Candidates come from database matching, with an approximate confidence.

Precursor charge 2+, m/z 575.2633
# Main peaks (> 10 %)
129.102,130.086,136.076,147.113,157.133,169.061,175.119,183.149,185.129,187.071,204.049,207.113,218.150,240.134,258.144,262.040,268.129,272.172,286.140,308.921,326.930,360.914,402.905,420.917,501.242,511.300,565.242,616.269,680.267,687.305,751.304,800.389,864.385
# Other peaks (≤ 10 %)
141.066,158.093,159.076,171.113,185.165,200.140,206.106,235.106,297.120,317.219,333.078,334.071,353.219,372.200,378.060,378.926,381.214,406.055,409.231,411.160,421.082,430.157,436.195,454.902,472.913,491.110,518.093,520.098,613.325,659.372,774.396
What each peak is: 175.119 [y1], 436.195 [y3], 565.242 [y4], 680.267 [y5], 751.304 [y6], 864.385 [y7], 187.071 [b2], 286.140 [b3], 158.093 [y1-17], 372.200 [y3-64], 501.242 [y4-64], 616.269 [y5-64], 687.305 [y6-64], 800.389 [y7-64], 169.061 [b2-18], 268.129 [b3-18], 381.214 [b4-18], 159.076 [a2], 258.144 [a3], 430.157 [int(ADEN)]
Best hit: EGVLADENM(+15.99)R
Assignment confidence: near certain
Could also be: -
PTMs: oxidation on M9 | Monoisotopic mass: 1148.5132 Da | Mass error: -1.0 ppm | Explained intensity: 54% | Measured neutral mass: 1148.512 Da | Residues the ladder does not order: E1-G2, N8-M9

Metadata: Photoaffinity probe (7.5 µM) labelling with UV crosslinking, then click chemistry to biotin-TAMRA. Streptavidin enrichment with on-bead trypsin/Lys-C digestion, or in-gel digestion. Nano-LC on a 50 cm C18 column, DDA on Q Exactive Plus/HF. The protease used was trypsin.